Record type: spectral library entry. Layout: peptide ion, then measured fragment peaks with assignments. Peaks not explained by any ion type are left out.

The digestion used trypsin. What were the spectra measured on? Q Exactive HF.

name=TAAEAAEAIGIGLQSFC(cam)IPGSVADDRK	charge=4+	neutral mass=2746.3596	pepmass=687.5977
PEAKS
207.112 : 77 internal SF-CO
226.118 : 95 b3-H2O
228.134 : 143 internal GIG
235.108 : 229 internal SF
242.150 : 85 internal LQ
272.124 : 119 internal AAE
299.171 : 61 internal GLQ
303.213 : 120 y2
308.106 : 56 internal FC(cam)
341.218 : 54 internal IGIG
343.161 : 83 internal AAEA
395.138 : 76 internal SFC(cam)
418.241 : 126 y3
426.199 : 92 b5-H2O
444.208 : 53 b5
472.743 : 225 y9^2
497.234 : 77 b6-H2O
515.244 : 77 b6
604.304 : 89 y5
626.276 : 71 b7-H2O
644.288 : 113 b7
682.834 : 59 y12^2
697.314 : 91 b8-H2O
715.324 : 170 b8
726.350 : 125 y13^2
846.922 : 59 y15^2
847.424 : 138 y8
867.419 : 73 b10-H2O
875.433 : 197 y16^2
885.430 : 113 b10
944.479 : 999 y9
960.485 : 107 y18^2
1057.559 : 83 y10
1217.592 : 115 y11
1364.659 : 67 y12
1451.698 : 82 y13
$$$$
Match confidence: 99%

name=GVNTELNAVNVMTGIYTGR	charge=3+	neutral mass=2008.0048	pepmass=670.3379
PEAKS
143.118 : 214 internal AV-CO
171.112 : 175 internal AV
175.119 : 279 y1
186.124 : 159 internal VN-CO
200.139 : 256 internal LN-CO
214.118 : 167 internal VN
215.139 : 233 internal EL-CO
228.134 : 258 internal LN
243.134 : 134 internal EL
271.139 : 111 b3
277.155 : 50 internal IY
285.155 : 160 internal NAV
299.170 : 97 internal LNA
333.188 : 153 y3
372.188 : 50 b4
479.225 : 43 y4-NH3
496.251 : 505 y4
501.229 : 66 b5
609.334 : 130 y5
666.357 : 614 y6
767.403 : 999 y7
782.368 : 50 b8-NH3
799.398 : 119 b8
995.479 : 51 b10-NH3
997.510 : 134 y9
1012.502 : 58 b10
1093.552 : 51 b11-H2O
$$$$
Match confidence: 90%

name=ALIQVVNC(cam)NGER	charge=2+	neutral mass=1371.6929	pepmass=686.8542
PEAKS
101.071 : 270 Imm-Q
157.133 : 514 a2
175.119 : 338 y1
185.128 : 892 b2
200.139 : 182 internal QV-CO
228.134 : 180 internal QV
242.150 : 715 internal IQ
298.212 : 235 b3
313.186 : 59 internal VVN
341.217 : 116 internal IQV
355.233 : 71 internal LIQ
398.276 : 26 a4
409.243 : 19 b4-NH3
426.270 : 173 b4
458.198 : 17 y4-NH3
475.225 : 82 y4
497.345 : 24 a5
508.312 : 20 b5-NH3
525.338 : 91 b5
529.246 : 261 y9-H2O^2
618.230 : 23 y5-NH3
635.256 : 134 y5
732.271 : 66 y6-NH3
749.298 : 594 y6
831.340 : 24 y7-NH3
848.366 : 999 y7
930.407 : 50 y8-NH3
947.435 : 780 y8
1057.480 : 40 y9-H2O
1058.468 : 143 y9-NH3
1075.493 : 591 y9
1188.579 : 136 y10
$$$$
Match confidence: 99%